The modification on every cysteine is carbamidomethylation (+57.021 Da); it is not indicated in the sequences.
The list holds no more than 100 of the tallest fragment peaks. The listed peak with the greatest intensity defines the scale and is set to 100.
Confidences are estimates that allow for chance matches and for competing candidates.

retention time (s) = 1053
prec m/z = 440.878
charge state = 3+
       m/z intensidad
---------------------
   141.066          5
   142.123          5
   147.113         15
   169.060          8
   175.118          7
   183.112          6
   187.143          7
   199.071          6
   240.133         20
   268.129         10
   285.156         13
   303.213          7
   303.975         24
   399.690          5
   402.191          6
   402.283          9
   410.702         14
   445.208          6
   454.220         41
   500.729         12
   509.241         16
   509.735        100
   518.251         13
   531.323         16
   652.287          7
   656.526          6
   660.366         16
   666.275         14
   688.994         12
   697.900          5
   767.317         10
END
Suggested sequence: EGVQSCEEVRK - almost certain, 99%
Elemental formula: C52H89N17O21S
Matched intensity: 66%
Bonds covered: 8 of 10
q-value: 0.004
Protein: Glypican 5 (GPC5, A0AAA9TLA8)
Position in protein: 25-35
Measured neutral mass: 1319.612 Da
Termini: one end was not made by the enzyme
Order taken from the database: E1-V3
Assigned peaks: 147.113 y1, 169.060 b2-H2O, 268.129 b3-H2O, 285.156 internal GVQ, 303.213 y2, 402.191 y6-NH3 2+, 402.283 y3, 410.702 y6 2+, 445.208 y7-H2O 2+, 454.220 y7 2+, 509.241 y8-H2O 2+, 509.735 y8-NH3 2+, 518.251 y8 2+, 531.323 y4, 660.366 y5

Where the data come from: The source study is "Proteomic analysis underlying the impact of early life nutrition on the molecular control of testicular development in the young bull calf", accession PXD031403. The sample was prepared from Bos taurus. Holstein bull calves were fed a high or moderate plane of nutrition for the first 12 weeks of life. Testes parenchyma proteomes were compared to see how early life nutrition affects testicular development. Experimental condition: material: testes parenchyma. Peptides were produced with trypsin as the protease. The measurements used Q Exactive as the mass spectrometer and HCD for fragmentation.